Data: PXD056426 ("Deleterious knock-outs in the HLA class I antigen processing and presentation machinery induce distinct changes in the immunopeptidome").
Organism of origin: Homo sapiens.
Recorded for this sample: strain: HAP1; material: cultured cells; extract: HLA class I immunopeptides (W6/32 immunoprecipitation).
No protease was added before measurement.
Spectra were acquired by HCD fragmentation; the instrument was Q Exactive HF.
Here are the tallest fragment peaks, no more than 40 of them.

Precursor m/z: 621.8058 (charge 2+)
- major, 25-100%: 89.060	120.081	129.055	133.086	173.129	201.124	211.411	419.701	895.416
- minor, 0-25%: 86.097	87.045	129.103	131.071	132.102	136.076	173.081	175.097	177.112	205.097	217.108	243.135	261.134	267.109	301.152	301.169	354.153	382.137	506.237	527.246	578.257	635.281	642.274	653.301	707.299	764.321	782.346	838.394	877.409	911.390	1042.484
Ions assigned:
ion	m/z
Imm-L/I	86.097
Imm-F	120.081
y1	132.102
a2	173.129
b2	201.124
int. FG	205.097
y2-H2O	243.135
int. HE	267.109
int. DHE	382.137
y7(2+)	419.701
y4	527.246
int. PVDHE	578.257
y5	642.274
int. PVDHEE	707.299
y7	838.394
y8-H2O	877.409
y8	895.416
y9	1042.484
Peptide candidates: {"SLFGPVDHEEL": 0.99}
Modified residues: none
Explained intensity: 52%
Backbone bonds with an ion: 6 of 10
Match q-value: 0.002
From protein: Cyclin-dependent kinase inhibitor 1C (CDKN1C, P49918)
Position in protein: 32-42
Precursor neutral mass: 1241.597 Da